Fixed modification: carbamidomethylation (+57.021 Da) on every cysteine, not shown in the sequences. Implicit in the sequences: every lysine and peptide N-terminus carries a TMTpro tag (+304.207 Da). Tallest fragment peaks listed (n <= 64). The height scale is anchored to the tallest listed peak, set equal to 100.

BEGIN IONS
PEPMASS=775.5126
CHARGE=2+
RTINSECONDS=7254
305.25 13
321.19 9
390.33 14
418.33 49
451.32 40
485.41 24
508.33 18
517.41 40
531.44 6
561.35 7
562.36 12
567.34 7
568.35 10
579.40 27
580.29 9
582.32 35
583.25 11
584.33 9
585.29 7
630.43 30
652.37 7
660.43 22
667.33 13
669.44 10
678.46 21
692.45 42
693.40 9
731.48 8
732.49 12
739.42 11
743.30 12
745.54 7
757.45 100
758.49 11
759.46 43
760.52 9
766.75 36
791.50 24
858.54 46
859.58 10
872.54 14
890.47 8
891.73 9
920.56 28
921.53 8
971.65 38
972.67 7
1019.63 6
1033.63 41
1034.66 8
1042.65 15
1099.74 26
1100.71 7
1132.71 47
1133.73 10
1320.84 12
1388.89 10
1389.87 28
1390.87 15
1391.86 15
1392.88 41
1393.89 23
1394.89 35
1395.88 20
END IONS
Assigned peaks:
451.32  y1+
579.40  y2+
692.45  y3+
791.50  y4+
920.56  y5+
1033.63  y6+
1132.71  y7+
567.34  y7++
418.33  b1+
630.43  b3+
759.46  b4+
858.54  b5+
971.65  b6+
1099.74  b7+
561.35  y2-H2O+
562.36  y2-NH3+
390.33  a1+
731.48  a4+
517.41  b2+ or y6++
766.75  prec-H2O++
580.29  y2+ isotope
693.40  y3+ isotope
760.52  b4+ isotope
859.58  b5+ isotope
921.53  y5+ isotope
972.67  b6+ isotope
1034.66  y6+ isotope
1100.71  b7+ isotope
1133.73  y7+ isotope
Best match: LVLEVLQK, high, 99%
Formula: C60[13C]14H130N12[15N]4O18
Calculated monoisotopic mass: 1549.0100 Da
Matched intensity: 52%
Bonds covered: 7 of 7
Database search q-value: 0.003
Source protein: Centromere/kinetochore protein zw10 homolog (ZW10, O43264)
Residues: 298-305
Precursor neutral mass: 1549.011 Da

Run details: Source species: Homo sapiens. Biotin-labelled proteins captured on streptavidin magnetic beads, eluted by boiling, digested, TMT labelled, peptides fractionated; LC-MS/MS on Q Exactive Orbitrap. Conditions of this sample: strain: HEK293; material: streptavidin pulldown of cell lysate; extract: biotinylated proteins (BASU proximity labelling, streptavidin enrichment); mixed conditions: ZIKV sfRNA-BoxB or control RNA motif, Zika virus or mock infection. The protein sample was treated with trypsin for digestion. Data were collected with CID fragmentation on Q Exactive HF. Fragment m/z values are accurate only to about 0.5.